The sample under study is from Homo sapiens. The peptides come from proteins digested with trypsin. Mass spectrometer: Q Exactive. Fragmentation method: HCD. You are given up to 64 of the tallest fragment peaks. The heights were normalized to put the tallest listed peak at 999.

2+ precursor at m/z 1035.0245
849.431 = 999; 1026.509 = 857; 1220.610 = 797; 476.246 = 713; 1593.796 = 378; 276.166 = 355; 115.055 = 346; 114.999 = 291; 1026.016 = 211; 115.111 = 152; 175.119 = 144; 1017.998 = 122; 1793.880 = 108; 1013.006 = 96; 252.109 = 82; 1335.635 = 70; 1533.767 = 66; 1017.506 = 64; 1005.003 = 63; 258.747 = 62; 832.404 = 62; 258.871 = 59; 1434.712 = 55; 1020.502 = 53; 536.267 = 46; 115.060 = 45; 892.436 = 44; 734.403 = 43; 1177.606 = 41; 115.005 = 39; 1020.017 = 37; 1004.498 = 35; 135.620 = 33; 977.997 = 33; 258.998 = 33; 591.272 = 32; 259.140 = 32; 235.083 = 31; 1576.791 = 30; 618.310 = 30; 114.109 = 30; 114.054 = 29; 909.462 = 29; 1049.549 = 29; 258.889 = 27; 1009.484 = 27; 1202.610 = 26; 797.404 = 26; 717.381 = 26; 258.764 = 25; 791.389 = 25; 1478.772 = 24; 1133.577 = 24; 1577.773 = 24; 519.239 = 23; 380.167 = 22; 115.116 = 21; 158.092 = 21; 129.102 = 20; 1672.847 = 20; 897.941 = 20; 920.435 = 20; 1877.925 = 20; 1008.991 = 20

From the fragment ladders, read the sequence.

Converting the precursor at m/z 1035.0245 (2+) to neutral mass gives 2068.034 Da.

Series: y; read from: C-terminus; start: water plus a proton (19.018):
y1 175.119: +156.101 = R
y2 276.166: +101.047 = T
y4 476.246: +200.080 = a gap that could be A + E
y5 591.272: +115.026 = D
y7 791.389: +200.117 = a gap that could be L/I + S, or T + V
y8 892.436: +101.047 = T
y9 1020.502: +128.066 = Q
y10 1133.577: +113.075 = L/I
y11 1220.610: +87.033 = S
y12 1335.635: +115.025 = D
y13 1434.712: +99.077 = V
y14 1533.767: +99.055 = V
Subtract the last y ion from the whole peptide (MH+): 535.27 = an unassigned stretch

b series read N-terminus first; origin at a proton (1.007):
b2 252.109: +251.102 = a gap that could be H + N
b3 380.167: +128.058 = Q
b4 536.267: +156.100 = R
b6 734.403: +198.136 = possibly V + V
b7 849.431: +115.028 = D
b9 1049.549: +200.118 = a gap that could be L/I + S, or T + V
b10 1177.606: +128.057 = Q
b(n) 1478.772: +301.166 = an unassigned stretch
b(n) 1593.796: +115.024 = D
b(n) 1793.880: +200.084 = a gap that could be A + E
Going from the last b ion to the whole peptide (MH+ minus water): 257.15 = a gap that could be E + K, or R + T

From these steps alone: <251.102>QRVVDSLQT<200.117>D<200.084>TR. Read L as L or I.

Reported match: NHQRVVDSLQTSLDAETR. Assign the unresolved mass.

251.102 Da is NH, whose residues add up to 251.102.
200.117 Da is SL, whose residues add up to 200.116.
200.084 Da is AE, whose residues add up to 200.080.
Peptide mass: 2068.030 Da (calculated).

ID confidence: very high, 99%
Matched peaks:
y1: 175.12
y2: 276.17
y4: 476.25
y5: 591.27
y7: 791.39
y8: 892.44
y9: 1020.50
y10: 1133.58
y11: 1220.61
y12: 1335.64
y13: 1434.71
y14: 1533.77
y16^2: 909.46
y17^2: 978.00
b2: 252.11
b3: 380.17
b4: 536.27
b6: 734.40
b7: 849.43
b9: 1049.55
b10: 1177.61
b13: 1478.77
b14: 1593.80
b14^2: 797.40
b16: 1793.88
y1-17: 158.09
y2-17: 259.14
y11-18: 1202.61
y15-17: 1672.85
b2-17: 235.08
b4-17: 519.24
b5-17: 618.31
b6-17: 717.38
b7-17: 832.40
p-18^2: 1026.02
p-17^2: 1026.51